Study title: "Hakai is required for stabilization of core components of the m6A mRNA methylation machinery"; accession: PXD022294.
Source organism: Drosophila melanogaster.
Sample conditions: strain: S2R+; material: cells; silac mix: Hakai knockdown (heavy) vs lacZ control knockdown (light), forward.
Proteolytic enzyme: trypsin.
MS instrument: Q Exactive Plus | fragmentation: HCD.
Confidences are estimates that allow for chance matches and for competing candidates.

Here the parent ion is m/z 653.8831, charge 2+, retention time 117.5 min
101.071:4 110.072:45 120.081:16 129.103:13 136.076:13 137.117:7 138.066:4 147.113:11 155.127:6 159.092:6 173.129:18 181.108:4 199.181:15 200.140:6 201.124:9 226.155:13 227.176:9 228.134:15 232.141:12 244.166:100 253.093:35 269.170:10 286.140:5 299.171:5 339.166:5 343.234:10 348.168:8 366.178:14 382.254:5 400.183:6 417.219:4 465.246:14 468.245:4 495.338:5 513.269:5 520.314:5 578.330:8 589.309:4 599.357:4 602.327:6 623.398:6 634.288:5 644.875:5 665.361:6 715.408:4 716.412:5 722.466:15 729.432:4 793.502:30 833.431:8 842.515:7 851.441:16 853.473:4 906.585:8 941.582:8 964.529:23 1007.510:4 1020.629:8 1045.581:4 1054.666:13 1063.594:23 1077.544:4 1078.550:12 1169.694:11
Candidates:
- HDIVLSWIVPK	99%
Modifications: none
Theoretical neutral mass: 1305.7445 Da
Error: +5.5 ppm
Matched intensity: 61%
Cleavages seen: 10 of 10
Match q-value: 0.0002
Source protein: Apoptosis inhibitor 5 homolog (cass, Q9V431)
Taxon: Drosophila melanogaster
Observed mass: 1305.752 Da
Residues whose order the peaks leave open: none
Annotation: 110.072 (imm. H); 129.103 (y(1)-H2O); 147.113 (y(1)); 159.092 (imm. W); 173.129 (internal-LS-CO); 201.124 (internal-LS); 226.155 (y(2)-H2O); 244.166 (y(2)); 253.093 (b(2)); 343.234 (y(3)); 348.168 (b(3)-H2O); 366.178 (b(3)); 417.219 (b(7)-H2O++); 465.246 (b(4)); 578.330 (b(5)); 644.875 (precursor-H2O++); 665.361 (b(6)); 729.432 (y(6)); 833.431 (b(7)-H2O); 842.515 (y(7)); 851.441 (b(7)); 941.582 (y(8)); 964.529 (b(8)); 1045.581 (b(9)-H2O); 1054.666 (y(9)); 1063.594 (b(9)); 1169.694 (y(10))